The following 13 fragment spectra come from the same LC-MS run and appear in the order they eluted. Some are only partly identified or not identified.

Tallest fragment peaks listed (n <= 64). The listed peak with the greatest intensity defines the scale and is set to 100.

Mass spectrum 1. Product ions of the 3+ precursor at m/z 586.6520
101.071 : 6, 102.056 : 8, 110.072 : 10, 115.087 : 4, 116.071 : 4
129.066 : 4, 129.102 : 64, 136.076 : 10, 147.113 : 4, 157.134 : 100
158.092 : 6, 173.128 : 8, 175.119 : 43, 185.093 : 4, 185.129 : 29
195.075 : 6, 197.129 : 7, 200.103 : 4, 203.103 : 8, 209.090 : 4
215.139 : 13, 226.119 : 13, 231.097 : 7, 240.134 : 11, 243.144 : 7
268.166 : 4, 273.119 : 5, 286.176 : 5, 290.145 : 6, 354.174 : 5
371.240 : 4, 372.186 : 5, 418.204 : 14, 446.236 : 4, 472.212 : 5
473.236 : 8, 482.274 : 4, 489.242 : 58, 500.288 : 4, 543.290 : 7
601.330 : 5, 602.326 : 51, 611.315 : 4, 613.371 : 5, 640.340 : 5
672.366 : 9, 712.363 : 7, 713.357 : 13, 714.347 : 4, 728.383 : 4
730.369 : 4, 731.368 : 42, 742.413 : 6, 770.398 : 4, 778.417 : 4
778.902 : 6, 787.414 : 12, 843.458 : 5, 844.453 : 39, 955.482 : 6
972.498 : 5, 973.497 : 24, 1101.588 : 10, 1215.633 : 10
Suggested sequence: ALTEKNKELEIAQDR - 0.99
Protein match: Nucleoprotein TPR (TPR, P12270)
Neutral mass: 1756.934 Da
Interpreted peaks: 101.07 -> imm Q; 102.06 -> imm E; 157.13 -> a2; 158.09 -> y1-NH3; 175.12 -> y1; 185.13 -> b2; 197.13 -> internal LT-H2O; 200.10 -> internal AQ; 203.10 -> internal TE-CO; 215.14 -> internal LT; 231.10 -> internal TE; 243.14 -> internal KN; 268.17 -> b3-H2O; 273.12 -> y2-NH3; 286.18 -> b3; 290.15 -> y2; 354.17 -> internal EKN-H2O; 371.24 -> internal KNK; 372.19 -> internal EKN; 418.20 -> y3; 472.21 -> y4-NH3; 473.24 -> internal TEKN; 489.24 -> y4; 602.33 -> y5; 672.37 -> y11²⁺; 713.36 -> y6-H2O; 714.35 -> y6-NH3; 728.38 -> y12-NH3²⁺; 731.37 -> y6; 778.90 -> y13-NH3²⁺; 787.41 -> y13²⁺; 844.45 -> y7; 955.48 -> y8-H2O; 973.50 -> y8; 1101.59 -> y9; 1215.63 -> y10

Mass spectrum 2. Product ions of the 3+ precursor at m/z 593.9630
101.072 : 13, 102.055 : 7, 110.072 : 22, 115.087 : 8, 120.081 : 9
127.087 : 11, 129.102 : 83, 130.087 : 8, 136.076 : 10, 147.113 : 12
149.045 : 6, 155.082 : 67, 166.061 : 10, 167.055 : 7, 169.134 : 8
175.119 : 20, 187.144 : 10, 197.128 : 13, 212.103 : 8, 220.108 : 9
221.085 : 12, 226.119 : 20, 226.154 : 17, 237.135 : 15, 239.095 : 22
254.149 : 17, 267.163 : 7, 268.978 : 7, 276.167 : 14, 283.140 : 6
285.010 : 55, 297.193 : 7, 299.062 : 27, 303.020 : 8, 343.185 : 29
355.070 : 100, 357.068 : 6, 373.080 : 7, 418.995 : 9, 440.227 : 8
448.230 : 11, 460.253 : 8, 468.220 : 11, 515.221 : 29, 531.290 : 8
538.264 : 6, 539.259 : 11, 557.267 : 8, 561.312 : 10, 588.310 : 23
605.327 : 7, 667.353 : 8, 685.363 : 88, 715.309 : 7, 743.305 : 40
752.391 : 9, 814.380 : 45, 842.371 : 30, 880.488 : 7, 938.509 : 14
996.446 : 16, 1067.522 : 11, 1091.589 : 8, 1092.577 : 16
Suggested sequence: NREN(+0.98)GGGGVPGVPGAGGGAAK - 0.60; else N(+0.98)RENGGGGVPGVPGAGGGAAK - 0.25
Protein match: B-cell lymphoma/leukemia 11B (BCL11B, Q9C0K0)
Neutral mass: 1778.867 Da
Interpreted peaks (best match): 102.06 -> imm E; 129.10 -> y1-H2O; 130.09 -> y1-NH3; 147.11 -> y1; 226.12 -> internal PGA; 254.15 -> internal GVP; 283.14 -> internal PGAG; 343.19 -> y9²⁺; 460.25 -> y6; 515.22 -> b4; 531.29 -> y7; 539.26 -> b12-H2O²⁺; 588.31 -> y8; 685.36 -> y9; 715.31 -> a8; 743.31 -> b8; 814.38 -> a9; 842.37 -> b9; 938.51 -> y12; 996.45 -> b11

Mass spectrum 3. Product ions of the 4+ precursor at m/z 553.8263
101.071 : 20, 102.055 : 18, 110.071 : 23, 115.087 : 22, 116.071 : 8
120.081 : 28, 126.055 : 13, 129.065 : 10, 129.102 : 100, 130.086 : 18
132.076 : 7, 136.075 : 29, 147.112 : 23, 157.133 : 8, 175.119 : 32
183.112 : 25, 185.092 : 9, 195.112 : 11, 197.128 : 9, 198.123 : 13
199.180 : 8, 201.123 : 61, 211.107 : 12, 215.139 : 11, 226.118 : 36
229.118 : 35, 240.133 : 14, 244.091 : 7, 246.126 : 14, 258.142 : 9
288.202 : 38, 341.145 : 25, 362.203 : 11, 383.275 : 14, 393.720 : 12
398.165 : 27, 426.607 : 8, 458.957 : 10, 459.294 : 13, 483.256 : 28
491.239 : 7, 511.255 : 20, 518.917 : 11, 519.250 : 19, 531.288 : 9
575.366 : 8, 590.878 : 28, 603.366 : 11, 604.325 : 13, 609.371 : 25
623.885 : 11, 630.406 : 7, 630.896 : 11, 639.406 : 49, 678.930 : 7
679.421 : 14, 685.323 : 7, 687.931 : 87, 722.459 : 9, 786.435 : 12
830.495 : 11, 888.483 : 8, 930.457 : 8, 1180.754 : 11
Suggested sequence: EVVPQDGIPPPKRPLKVSQK - 0.90
Protein match: Protein virilizer homolog (VIRMA, Q69YN4)
Neutral mass: 2211.276 Da
Interpreted peaks: 101.07 -> imm Q; 102.06 -> a1; 129.10 -> y1-H2O; 130.09 -> y1-NH3; 147.11 -> y1; 197.13 -> y5³⁺; 201.12 -> a2; 211.11 -> b2-H2O; 229.12 -> b2; 258.14 -> y2-NH3; 341.15 -> internal PQD; 362.20 -> y3; 398.17 -> internal PQDG; 426.61 -> y11³⁺; 458.96 -> y12³⁺; 459.29 -> y12³⁺ iso1; 590.88 -> y10²⁺; 630.41 -> y11-H2O²⁺; 630.90 -> y11-NH3²⁺; 639.41 -> y11²⁺; 678.93 -> y12-H2O²⁺; 679.42 -> y12-NH3²⁺; 687.93 -> y12²⁺; 830.50 -> y15²⁺; 1180.75 -> y10

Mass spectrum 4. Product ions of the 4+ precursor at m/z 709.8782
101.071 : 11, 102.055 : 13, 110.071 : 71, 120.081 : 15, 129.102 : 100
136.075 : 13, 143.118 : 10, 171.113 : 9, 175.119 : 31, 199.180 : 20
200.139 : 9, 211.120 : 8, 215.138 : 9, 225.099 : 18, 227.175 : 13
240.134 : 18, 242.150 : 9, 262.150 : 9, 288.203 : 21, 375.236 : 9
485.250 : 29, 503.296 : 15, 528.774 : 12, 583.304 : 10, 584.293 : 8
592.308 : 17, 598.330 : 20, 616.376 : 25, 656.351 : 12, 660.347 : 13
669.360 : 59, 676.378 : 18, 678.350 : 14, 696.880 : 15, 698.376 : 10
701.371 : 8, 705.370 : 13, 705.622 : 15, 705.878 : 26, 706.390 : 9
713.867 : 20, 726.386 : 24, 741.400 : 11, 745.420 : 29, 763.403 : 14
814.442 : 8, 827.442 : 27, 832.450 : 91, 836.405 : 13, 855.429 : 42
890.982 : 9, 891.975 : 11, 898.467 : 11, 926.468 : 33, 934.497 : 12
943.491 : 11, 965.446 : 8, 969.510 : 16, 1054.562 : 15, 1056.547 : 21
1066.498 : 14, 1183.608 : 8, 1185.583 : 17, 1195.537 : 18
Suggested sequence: ARQELQEAKEKVAGIESHSELQISR - 0.99
Protein match: Nuclear mitotic apparatus protein 1 (NUMA1, Q14980)
Neutral mass: 2835.484 Da
Interpreted peaks: 101.07 -> imm Q; 102.06 -> imm E; 110.07 -> imm H; 143.12 -> internal VA-CO; 171.11 -> internal VA; 175.12 -> y1; 200.14 -> internal AK; 211.12 -> b2-NH3; 225.10 -> internal SH; 242.15 -> internal LQ; 262.15 -> y2; 375.24 -> y3; 485.25 -> b4; 503.30 -> y4; 528.77 -> y9²⁺; 583.30 -> b10-H2O²⁺; 584.29 -> y10-H2O²⁺; 592.31 -> b10²⁺; 598.33 -> b5; 616.38 -> y5; 656.35 -> b11²⁺; 678.35 -> y12²⁺; 696.88 -> b12-H2O²⁺; 705.37 -> precursor-H2O⁴⁺; 705.62 -> precursor-NH3⁴⁺; 705.88 -> b12²⁺; 713.87 -> y13²⁺; 726.39 -> b6; 741.40 -> b13²⁺; 745.42 -> y6; 763.40 -> y14²⁺; 814.44 -> y7-H2O; 827.44 -> y15²⁺; 832.45 -> y7; 855.43 -> b7; 890.98 -> b16²⁺; 891.98 -> y16²⁺; 898.47 -> a8; 926.47 -> b8; 934.50 -> b17²⁺; 969.51 -> y8; 1054.56 -> b9; 1056.55 -> y9; 1183.61 -> b10; 1185.58 -> y10

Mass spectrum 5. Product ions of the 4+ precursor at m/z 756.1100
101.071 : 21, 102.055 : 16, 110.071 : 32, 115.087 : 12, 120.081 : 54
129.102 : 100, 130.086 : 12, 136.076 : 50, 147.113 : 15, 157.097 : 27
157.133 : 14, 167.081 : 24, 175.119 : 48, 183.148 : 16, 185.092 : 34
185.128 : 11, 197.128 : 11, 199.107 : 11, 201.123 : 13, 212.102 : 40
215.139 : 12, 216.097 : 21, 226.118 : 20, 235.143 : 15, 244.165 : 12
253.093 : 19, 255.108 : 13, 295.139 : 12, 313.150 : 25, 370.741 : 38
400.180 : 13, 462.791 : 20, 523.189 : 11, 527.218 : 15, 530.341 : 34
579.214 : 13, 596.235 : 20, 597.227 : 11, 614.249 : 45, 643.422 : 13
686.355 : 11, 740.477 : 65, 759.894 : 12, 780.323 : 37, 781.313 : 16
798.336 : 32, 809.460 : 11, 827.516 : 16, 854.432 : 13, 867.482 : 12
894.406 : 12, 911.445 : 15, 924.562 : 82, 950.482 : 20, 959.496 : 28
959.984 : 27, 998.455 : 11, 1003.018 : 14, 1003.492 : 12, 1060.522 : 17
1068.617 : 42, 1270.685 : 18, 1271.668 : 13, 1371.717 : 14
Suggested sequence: (+42.01)-M(+15.99)QNNSSPSISPNTSFTSDGSPSPLGGIKR - 0.90
Protein match: 5'-3' exoribonuclease 2 (XRN2, Q9H0D6)
Neutral mass: 3020.411 Da
Interpreted peaks: 101.07 -> imm Q; 120.08 -> imm F; 175.12 -> y1; 295.14 -> internal PNT-H2O; 313.15 -> internal PNT; 370.74 -> y7²⁺; 400.18 -> internal SPNT; 462.79 -> y9²⁺; 530.34 -> y5; 643.42 -> y6; 686.36 -> y14²⁺; 740.48 -> y7; 759.89 -> y15²⁺; 827.52 -> y8; 924.56 -> y9; 950.48 -> y19-H2O²⁺; 959.50 -> y19²⁺; 1003.02 -> y20²⁺; 1068.62 -> y11; 1270.69 -> y13; 1371.72 -> y14

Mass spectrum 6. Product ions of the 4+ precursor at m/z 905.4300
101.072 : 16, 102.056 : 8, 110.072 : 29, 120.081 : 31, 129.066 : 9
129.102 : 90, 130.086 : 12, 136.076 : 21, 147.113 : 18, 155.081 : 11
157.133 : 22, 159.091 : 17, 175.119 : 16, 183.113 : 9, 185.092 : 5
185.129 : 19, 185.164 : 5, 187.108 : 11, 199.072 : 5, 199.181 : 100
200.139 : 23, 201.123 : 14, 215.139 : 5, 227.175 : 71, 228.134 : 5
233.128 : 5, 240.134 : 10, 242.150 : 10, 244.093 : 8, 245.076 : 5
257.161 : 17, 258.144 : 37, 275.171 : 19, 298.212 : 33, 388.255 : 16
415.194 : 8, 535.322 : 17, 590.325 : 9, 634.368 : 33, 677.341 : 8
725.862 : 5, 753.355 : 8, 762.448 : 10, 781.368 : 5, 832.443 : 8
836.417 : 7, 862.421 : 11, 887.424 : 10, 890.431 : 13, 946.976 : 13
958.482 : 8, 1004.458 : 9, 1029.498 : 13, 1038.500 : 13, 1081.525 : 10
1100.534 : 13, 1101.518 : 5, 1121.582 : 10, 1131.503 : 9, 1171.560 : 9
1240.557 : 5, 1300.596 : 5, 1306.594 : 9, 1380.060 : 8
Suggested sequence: ILALESADGHGGC(+57.02)SAGNDIGPYGERDDQQVFIQK with an M+1 precursor - 0.85
Protein match: SH3KBP1-binding protein 1 (SHKBP1, Q8TBC3)
Neutral mass: 3617.691 Da (M+1 peak)
Interpreted peaks: 101.07 -> imm Q; 102.06 -> imm E; 110.07 -> imm H; 120.08 -> imm F; 129.07 -> internal AG; 129.10 -> y1-H2O; 130.09 -> y1-NH3; 136.08 -> imm Y; 147.11 -> y1; 155.08 -> internal GP; 157.13 -> internal LA-CO; 185.13 -> internal LA; 199.18 -> a2; 200.14 -> internal QV-CO; 227.18 -> b2; 228.13 -> internal QV; 242.15 -> internal IQ; 244.09 -> internal DQ; 257.16 -> y2-H2O; 258.14 -> y2-NH3; 275.17 -> y2; 298.21 -> b3; 388.26 -> y3; 535.32 -> y4; 762.45 -> y6; 890.43 -> y15²⁺; 946.98 -> y16²⁺; 1240.56 -> b25-H2O²⁺

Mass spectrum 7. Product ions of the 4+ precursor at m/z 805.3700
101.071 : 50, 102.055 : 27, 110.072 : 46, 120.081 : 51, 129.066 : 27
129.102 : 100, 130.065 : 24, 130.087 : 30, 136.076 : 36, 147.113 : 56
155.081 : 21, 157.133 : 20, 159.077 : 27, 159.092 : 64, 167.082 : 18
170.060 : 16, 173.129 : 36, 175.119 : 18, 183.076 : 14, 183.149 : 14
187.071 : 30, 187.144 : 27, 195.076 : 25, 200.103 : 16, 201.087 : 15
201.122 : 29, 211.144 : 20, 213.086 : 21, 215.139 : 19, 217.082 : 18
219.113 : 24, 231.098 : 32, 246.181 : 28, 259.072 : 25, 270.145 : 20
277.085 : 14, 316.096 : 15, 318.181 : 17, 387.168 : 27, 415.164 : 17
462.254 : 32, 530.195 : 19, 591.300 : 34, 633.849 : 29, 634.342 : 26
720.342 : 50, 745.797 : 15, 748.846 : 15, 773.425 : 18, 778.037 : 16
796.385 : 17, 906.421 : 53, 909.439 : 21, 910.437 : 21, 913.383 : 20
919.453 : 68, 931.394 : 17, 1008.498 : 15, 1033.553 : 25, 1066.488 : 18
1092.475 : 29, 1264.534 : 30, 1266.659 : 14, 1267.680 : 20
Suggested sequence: EM(+15.99)GVDVHFPKAEASIQAGAGDGEWEESEVK - 0.90
Protein match: Neuroblast differentiation-associated protein AHNAK (AHNAK, Q09666)
Neutral mass: 3217.451 Da
Interpreted peaks: 101.07 -> imm Q; 102.06 -> a1; 110.07 -> imm H; 120.08 -> imm F; 129.10 -> y1-H2O; 130.09 -> y1-NH3; 147.11 -> y1; 159.09 -> imm W; 200.10 -> internal AGA; 213.09 -> b2-CH4SO; 246.18 -> y2; 259.07 -> b2-H2O; 277.09 -> b2; 316.10 -> b3-H2O; 415.16 -> b4-H2O; 462.25 -> y4; 530.20 -> b5-H2O; 591.30 -> y5; 720.34 -> y6; 748.85 -> b14-H2O²⁺; 906.42 -> y7; 913.38 -> b8-H2O; 931.39 -> b8; 1092.48 -> y9; 1264.53 -> y11

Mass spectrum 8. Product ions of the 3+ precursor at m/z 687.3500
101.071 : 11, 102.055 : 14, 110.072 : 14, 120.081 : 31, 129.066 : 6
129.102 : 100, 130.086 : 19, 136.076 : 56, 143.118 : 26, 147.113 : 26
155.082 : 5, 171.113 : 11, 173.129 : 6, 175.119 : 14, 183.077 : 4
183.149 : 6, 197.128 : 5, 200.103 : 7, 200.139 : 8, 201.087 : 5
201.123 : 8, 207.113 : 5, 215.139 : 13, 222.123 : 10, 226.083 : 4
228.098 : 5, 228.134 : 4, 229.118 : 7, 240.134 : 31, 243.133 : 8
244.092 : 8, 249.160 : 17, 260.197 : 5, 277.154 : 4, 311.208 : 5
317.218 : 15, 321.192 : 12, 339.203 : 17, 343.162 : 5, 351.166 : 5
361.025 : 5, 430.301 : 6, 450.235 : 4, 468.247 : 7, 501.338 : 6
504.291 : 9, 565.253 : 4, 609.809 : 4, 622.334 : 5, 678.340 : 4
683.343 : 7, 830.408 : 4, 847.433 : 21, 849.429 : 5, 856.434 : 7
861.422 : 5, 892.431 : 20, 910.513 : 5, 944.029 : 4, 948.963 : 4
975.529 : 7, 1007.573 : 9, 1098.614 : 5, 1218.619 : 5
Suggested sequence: (-17.03)-QKVENLFNEKC(+57.02)GEALGLK - 0.90
Protein match: General transcription factor II-I (GTF2I, P78347)
Neutral mass: 2059.028 Da
Interpreted peaks: 101.07 -> imm Q; 102.06 -> imm E; 120.08 -> imm F; 129.10 -> y1-H2O; 130.09 -> y1-NH3; 147.11 -> y1; 222.12 -> b2-H2O; 240.13 -> b2; 260.20 -> y2; 311.21 -> a3; 317.22 -> y3; 321.19 -> b3-H2O; 339.20 -> b3; 343.16 -> internal VEN; 430.30 -> y4; 450.24 -> b4-H2O; 468.25 -> b4; 501.34 -> y5; 609.81 -> y11²⁺; 678.34 -> b6-NH3; 683.34 -> y12²⁺; 830.41 -> y8-NH3; 847.43 -> y8; 861.42 -> y15²⁺; 948.96 -> b17-NH3²⁺; 975.53 -> y9; 1218.62 -> y11

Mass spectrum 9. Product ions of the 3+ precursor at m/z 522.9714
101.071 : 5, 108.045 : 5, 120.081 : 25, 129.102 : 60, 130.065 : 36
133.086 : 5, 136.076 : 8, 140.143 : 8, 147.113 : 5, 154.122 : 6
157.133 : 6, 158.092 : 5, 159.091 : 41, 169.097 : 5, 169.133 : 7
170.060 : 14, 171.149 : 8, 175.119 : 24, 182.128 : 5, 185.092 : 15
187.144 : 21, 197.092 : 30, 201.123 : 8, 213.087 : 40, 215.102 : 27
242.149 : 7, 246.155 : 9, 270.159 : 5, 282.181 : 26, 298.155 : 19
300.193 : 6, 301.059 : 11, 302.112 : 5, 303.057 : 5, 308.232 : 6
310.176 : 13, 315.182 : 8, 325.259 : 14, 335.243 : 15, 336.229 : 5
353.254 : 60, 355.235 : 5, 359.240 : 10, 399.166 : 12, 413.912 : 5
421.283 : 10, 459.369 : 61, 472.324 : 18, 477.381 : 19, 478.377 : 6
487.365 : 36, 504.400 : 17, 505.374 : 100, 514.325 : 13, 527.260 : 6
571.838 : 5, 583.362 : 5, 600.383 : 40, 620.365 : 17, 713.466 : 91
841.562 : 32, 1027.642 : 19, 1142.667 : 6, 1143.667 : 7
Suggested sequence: (+42.01)-ATIPDWKLQLLAR - 0.99
Protein match: Phostensin (PPP1R18, Q6NYC8)
Neutral mass: 1565.892 Da
Interpreted peaks: 101.07 -> imm Q; 158.09 -> y1-NH3; 159.09 -> imm W; 175.12 -> y1; 197.09 -> b2-H2O; 215.10 -> b2; 246.16 -> y2; 300.19 -> a3; 310.18 -> b3-H2O; 355.24 -> internal LQL; 359.24 -> y3; 399.17 -> internal PDW; 413.91 -> y10³⁺; 421.28 -> y7²⁺; 472.32 -> y4; 514.33 -> y8²⁺; 527.26 -> internal PDWK; 571.84 -> y9²⁺; 583.36 -> y5-NH3; 600.38 -> y5; 620.37 -> y10²⁺; 713.47 -> y6; 841.56 -> y7; 1027.64 -> y8; 1142.67 -> y9; 1143.67 -> y9 iso1

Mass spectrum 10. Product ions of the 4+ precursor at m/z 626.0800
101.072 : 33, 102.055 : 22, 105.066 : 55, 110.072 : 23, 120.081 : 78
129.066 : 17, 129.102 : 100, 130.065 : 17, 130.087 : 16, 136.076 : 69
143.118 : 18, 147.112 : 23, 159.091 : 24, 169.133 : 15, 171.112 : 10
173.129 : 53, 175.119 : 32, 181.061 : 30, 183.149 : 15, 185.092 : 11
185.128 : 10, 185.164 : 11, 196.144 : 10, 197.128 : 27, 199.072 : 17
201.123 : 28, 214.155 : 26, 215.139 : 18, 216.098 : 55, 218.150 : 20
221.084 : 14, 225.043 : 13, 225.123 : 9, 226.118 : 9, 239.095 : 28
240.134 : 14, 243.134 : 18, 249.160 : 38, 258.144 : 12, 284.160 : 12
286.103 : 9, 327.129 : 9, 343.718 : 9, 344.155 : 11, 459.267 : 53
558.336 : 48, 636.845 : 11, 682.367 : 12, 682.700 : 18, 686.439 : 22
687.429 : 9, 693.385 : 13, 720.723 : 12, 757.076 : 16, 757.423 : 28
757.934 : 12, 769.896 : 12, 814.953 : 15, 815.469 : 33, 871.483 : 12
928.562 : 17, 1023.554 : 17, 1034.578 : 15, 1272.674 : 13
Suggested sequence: SQQLSSELDKLSQELEKVGLNR - 0.90
Protein match: Protein Daple (CCDC88C, Q9P219)
Neutral mass: 2500.291 Da
Interpreted peaks: 101.07 -> imm Q; 102.06 -> imm E; 175.12 -> y1; 199.07 -> b2-NH3; 216.10 -> b2; 327.13 -> b3-NH3; 343.72 -> y6²⁺; 344.16 -> b3; 459.27 -> y4; 558.34 -> y5; 636.85 -> y11²⁺; 682.37 -> y18³⁺; 682.70 -> y18³⁺ iso1; 686.44 -> y6; 693.39 -> y12²⁺; 814.95 -> y14²⁺; 815.47 -> y7; 871.48 -> y15²⁺; 928.56 -> y8; 1272.67 -> y11

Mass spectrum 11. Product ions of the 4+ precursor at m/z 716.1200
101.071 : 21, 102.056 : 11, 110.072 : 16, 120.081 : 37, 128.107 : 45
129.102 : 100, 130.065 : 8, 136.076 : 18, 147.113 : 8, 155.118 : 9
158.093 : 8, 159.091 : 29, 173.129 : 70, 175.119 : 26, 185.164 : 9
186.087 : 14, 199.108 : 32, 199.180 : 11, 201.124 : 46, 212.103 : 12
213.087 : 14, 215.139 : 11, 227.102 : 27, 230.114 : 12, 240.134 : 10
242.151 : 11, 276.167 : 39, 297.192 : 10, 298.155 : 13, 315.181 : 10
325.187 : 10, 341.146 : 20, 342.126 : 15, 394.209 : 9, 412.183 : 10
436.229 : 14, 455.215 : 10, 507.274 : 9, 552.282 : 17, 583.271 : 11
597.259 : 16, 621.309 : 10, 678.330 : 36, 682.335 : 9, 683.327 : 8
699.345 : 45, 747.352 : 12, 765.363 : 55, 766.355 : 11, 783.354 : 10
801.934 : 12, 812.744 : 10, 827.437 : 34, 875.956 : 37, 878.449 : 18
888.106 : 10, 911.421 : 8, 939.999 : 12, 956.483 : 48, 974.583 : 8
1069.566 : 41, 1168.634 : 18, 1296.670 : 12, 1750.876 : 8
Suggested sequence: VTPENAGQWKPDELQVLEKFFETR - 0.99
Protein match: Mediator of RNA polymerase II transcription subunit 14 (MED14, O60244)
Neutral mass: 2860.451 Da
Interpreted peaks: 101.07 -> imm Q; 102.06 -> imm E; 120.08 -> imm F; 158.09 -> y1-NH3; 159.09 -> imm W; 173.13 -> a2; 175.12 -> y1; 186.09 -> internal NA; 199.11 -> internal TP; 201.12 -> b2; 213.09 -> internal PD; 227.10 -> internal PE; 242.15 -> internal LQ; 276.17 -> y2; 315.18 -> internal WK; 341.15 -> internal PEN; 342.13 -> internal PDE; 412.18 -> internal PENA; 455.22 -> internal PDEL; 552.28 -> y4; 583.27 -> internal PDELQ; 597.26 -> internal PENAGQ; 682.34 -> internal PDELQV; 699.35 -> y5; 827.44 -> y6; 875.96 -> y14²⁺; 940.00 -> y15²⁺; 956.48 -> y7; 1069.57 -> y8; 1168.63 -> y9

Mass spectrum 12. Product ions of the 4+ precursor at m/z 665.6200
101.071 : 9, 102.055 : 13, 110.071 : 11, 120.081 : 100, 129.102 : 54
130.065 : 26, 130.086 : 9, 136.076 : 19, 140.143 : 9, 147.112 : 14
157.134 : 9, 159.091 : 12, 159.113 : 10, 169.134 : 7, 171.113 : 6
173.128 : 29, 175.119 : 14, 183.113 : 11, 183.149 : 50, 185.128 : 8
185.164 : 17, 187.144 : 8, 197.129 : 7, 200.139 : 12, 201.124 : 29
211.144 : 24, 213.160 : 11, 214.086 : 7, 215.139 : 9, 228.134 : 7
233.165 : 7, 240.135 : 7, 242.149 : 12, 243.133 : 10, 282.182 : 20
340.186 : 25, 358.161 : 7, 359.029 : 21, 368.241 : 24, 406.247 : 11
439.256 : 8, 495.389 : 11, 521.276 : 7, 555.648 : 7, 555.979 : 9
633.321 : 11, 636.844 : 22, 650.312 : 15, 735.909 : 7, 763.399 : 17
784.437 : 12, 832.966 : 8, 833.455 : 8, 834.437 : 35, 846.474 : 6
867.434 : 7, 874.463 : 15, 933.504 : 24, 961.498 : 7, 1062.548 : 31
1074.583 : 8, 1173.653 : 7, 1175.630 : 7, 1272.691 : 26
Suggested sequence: ISVIQKEEFVLTPIEVAIEDMKK - 0.99
Protein match: Dedicator of cytokinesis protein 8 (DOCK8, Q8NF50)
Neutral mass: 2658.451 Da
Interpreted peaks: 101.07 -> imm Q; 102.06 -> imm E; 120.08 -> imm F; 129.10 -> y1-H2O; 130.09 -> y1-NH3; 147.11 -> y1; 157.13 -> internal AI-CO; 171.11 -> internal VA; 173.13 -> a2; 183.11 -> b2-H2O; 183.15 -> internal PI-CO; 185.13 -> internal AI; 185.16 -> internal VI-CO; 187.14 -> internal LT-CO; 197.13 -> internal LT-H2O; 201.12 -> b2; 211.14 -> internal PI; 213.16 -> internal VI; 215.14 -> internal LT; 242.15 -> internal IQ; 243.13 -> internal IE; 282.18 -> b3-H2O; 340.19 -> internal PIE; 358.16 -> internal IED; 406.25 -> y3; 439.26 -> internal PIEV; 521.28 -> y4; 636.84 -> y11²⁺; 650.31 -> y5; 763.40 -> y6; 784.44 -> y14-H2O²⁺; 834.44 -> y7; 933.50 -> y8; 1062.55 -> y9; 1074.58 -> b9; 1173.65 -> b10; 1175.63 -> y10; 1272.69 -> y11

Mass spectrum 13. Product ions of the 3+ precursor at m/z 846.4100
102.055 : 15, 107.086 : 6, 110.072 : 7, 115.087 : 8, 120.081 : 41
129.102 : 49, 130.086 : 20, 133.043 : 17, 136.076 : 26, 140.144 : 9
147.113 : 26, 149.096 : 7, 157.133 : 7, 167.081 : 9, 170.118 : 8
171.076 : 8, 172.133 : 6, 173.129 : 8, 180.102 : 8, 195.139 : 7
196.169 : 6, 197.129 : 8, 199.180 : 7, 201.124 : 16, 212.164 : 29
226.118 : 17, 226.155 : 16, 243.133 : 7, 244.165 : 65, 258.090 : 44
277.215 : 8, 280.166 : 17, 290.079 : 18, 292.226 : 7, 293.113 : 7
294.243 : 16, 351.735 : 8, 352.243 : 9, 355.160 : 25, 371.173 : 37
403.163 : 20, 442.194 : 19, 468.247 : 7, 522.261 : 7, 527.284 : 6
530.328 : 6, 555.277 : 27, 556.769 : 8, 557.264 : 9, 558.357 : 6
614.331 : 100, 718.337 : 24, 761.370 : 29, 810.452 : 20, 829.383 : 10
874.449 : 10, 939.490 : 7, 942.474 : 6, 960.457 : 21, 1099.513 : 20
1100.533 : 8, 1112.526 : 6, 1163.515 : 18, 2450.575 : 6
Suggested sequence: SPQELYELTSLIC(+57.02)ELM(+15.99)PC(+57.02)LPK - 0.90
Protein match: E3 ubiquitin-protein ligase TRIP12 (TRIP12, Q14669)
Neutral mass: 2536.208 Da
Interpreted peaks: 102.06 -> imm E; 129.10 -> y1-H2O; 130.09 -> y1-NH3; 133.04 -> imm C(cam); 136.08 -> imm Y; 147.11 -> y1; 167.08 -> b2-H2O; 226.16 -> y2-H2O; 244.17 -> y2; 355.16 -> internal PQE; 371.17 -> internal PC(+57.02)L; 403.16 -> internal IC(+57.02)E; 442.19 -> b4; 468.25 -> internal PQEL; 527.28 -> a5; 555.28 -> b5; 614.33 -> y5; 718.34 -> b6; 761.37 -> y6; 810.45 -> y7-CH4SO; 829.38 -> b7-H2O; 874.45 -> y7; 939.49 -> y8-CH4SO; 960.46 -> b8; 1163.52 -> y9

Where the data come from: Source species: Homo sapiens. Sample conditions: material: peripheral blood mononuclear cells; treatment: untreated control; extract: nuclear proteins; method: Q Exactive LC-MS/MS. The protease here was trypsin. MS2 fragmentation method: HCD.